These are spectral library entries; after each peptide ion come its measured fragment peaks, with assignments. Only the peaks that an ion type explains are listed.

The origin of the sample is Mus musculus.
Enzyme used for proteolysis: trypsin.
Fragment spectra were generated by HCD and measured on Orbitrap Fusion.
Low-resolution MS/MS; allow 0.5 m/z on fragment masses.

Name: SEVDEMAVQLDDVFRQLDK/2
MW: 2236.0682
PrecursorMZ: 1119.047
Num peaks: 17
129.1 76 y1-H2O
147.1 38 y1
217.1 67 b2
560.2 60 b5
691.2 38 b6
762.3 72 b7
904.1 100 y15++
905.4 93 y7
961.8 60 y16++
1011.1 71 y17++
1020.6 61 y8
1110.4 87 precursor-H2O++
1135.6 80 y9
1248.7 83 y10
1249.7 62 y10 13C
1376.7 69 y11
1377.7 61 y11 13C
P(correct): 99%

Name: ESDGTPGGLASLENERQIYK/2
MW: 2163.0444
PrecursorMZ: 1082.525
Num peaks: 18
129.1 12 y1-H2O
136.1 10 imm(Y)
310.2 15 y2
472.2 13 b5-H2O
490.2 8 b5
616.4 11 a7
644.3 8 b7
761.3 11 y13++
829.1 19 y15-H2O++
838.2 100 y15++
888.7 11 y16++
917.2 40 y17++
950.4 10 y7
974.7 15 y18++
1073.8 88 precursor-H2O++
1079.6 14 y8
1279.6 11 y10
1350.8 15 y11
P(correct): 99%